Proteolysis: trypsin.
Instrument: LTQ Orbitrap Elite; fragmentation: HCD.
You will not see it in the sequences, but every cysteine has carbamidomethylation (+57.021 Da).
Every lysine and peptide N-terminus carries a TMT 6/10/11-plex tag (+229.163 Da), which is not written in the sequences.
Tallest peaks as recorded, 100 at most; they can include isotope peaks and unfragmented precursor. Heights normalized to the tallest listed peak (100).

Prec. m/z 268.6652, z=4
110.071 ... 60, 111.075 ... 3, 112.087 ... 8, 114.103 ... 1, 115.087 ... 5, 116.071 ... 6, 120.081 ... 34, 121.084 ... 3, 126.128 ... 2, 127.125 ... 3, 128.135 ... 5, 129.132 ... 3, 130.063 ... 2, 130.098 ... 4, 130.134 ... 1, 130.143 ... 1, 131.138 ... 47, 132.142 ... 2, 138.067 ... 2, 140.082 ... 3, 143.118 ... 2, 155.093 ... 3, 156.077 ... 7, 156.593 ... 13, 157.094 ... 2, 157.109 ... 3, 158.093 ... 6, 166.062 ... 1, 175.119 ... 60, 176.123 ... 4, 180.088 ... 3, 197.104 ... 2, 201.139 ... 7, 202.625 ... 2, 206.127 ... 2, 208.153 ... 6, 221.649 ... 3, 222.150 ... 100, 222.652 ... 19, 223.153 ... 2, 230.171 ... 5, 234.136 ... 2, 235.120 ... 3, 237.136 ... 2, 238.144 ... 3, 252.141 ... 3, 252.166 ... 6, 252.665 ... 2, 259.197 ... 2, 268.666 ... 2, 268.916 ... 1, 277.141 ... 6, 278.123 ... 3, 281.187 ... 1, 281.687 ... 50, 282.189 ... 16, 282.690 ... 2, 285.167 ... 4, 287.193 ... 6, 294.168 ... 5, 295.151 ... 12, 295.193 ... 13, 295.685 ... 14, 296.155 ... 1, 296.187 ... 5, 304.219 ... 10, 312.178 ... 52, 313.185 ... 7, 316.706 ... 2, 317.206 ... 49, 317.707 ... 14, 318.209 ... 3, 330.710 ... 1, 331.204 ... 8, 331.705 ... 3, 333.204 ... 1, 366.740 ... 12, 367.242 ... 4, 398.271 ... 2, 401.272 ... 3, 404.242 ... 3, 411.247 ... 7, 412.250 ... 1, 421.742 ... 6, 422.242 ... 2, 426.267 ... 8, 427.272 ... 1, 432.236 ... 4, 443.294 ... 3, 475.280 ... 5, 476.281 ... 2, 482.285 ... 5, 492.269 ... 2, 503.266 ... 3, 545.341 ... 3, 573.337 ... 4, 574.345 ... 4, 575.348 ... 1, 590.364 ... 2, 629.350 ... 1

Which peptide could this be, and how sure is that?
GRFAVHR
Confidence: 99%
Next best: none close

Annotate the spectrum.
- b2^2+, 222.150
- y1, 175.119
- immonium H, 110.071
- y2, 312.178
- reporter ion, 131.138
- immonium F, 120.081
- b2^2+ isotope, 222.652
- b3^2+, 295.685
- y2^2+, 156.593
- y2-17, 295.151
- immonium R-17, 112.087
- b2-17, 426.267
- b4^2+, 331.204
- y3, 411.247
- y2 isotope, 313.185
- y1-17, 158.093
- b1, 287.193
- y2-18, 294.168
- b3^2+ isotope, 296.187
- reporter ion, 128.135
- y4, 482.285
- cleaved tag, 230.171
- y1 isotope, 176.123
- b3-17, 573.337
- immonium H isotope, 111.075
- b4^2+ isotope, 331.705
- reporter ion, 129.132
- y1-18, 157.109
- immonium F isotope, 121.084
- b2, 443.294
- reporter ion, 127.125
- b2^2+ 2nd isotope, 223.153
- precursor^4+, 268.666
- b3, 590.364
- y2^2+ isotope, 157.094
- a1, 259.197
- reporter ion isotope, 132.142
- y3^2+, 206.127
- reporter ion, 126.128
- internal-VH, 237.136
- y3 isotope, 412.250
- reporter ion, 130.143
- precursor^4+ isotope, 268.916
- y2-17 isotope, 296.155
- y5, 629.350
- reporter ion, 130.134
- b2-17 isotope, 427.272

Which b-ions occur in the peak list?
b1, b2, b3 and b4.